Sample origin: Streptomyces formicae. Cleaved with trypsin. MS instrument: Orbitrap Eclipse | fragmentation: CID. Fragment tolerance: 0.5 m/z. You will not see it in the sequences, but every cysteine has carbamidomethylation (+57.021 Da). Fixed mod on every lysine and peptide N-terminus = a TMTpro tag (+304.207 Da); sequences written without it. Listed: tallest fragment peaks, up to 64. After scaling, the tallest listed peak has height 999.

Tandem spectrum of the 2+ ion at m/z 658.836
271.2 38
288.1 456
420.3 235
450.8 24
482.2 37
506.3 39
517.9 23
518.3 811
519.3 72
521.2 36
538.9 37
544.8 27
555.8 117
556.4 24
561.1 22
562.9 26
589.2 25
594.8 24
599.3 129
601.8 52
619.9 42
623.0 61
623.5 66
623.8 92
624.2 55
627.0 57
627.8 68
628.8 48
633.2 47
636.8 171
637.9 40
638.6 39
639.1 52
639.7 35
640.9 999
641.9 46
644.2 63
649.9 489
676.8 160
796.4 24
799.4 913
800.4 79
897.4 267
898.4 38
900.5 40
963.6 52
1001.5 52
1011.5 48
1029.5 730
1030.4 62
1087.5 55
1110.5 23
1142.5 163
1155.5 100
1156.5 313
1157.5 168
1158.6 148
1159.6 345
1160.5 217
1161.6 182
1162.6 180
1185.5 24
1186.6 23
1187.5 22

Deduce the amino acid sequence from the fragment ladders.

Precursor m/z 658.836, charge 2+, neutral mass 1315.657 Da.

y series (read from the C-terminus; start 19.018, water plus a proton):
y2 288.1: +269.1 = a mass that would fit L/I + R
y4 518.3: +230.2 = a mass that would fit D + D, or E + T, or M + V
y6 796.4: +278.1 = a mass that would fit D + Y, or F + M, or M + M(+15.99)
y7 897.4: +101.0 = T
Mass difference, last y ion to MH+: 419.3 = D with the terminal +304.21

We read the b series from the N-terminus, starting from a proton (1.007):
b1 420.3: +419.3 = D with the terminal +304.21
b2 521.2: +100.9 = T
b4 799.4: +278.2 = a mass that would fit D + Y, or F + M, or M + M(+15.99)
b5 900.5: +101.1 = T
b6 1029.5: +129.0 = E
b7 1142.5: +113.0 = L/I
Taking water and the last b ion from MH+ leaves 156.2 = R

Together the steps give DT<278.2>TELR, with each open stretch written as its mass. Leu and Ile weigh the same, so both are written L.

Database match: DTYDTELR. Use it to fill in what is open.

278.2 = YD (calculated 278.090)
Calculated mass 1315.658 Da; observed 1315.657 Da.

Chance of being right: 99%
Peak annotations: 799.4 is b4, 518.3 is y4, 1029.5 is b6, 649.9 is prec-H2O(2+), 288.1 is y2, 897.4 is y7, 420.3 is b1, 1142.5 is b7, 800.4 is b4 13C, 519.3 is y4 13C, 1030.4 is b6 13C, 1001.5 is a6, 1011.5 is b6-H2O, 900.5 is b5, 271.2 is y2-NH3, 898.4 is y7 13C, 521.2 is b2, 796.4 is y6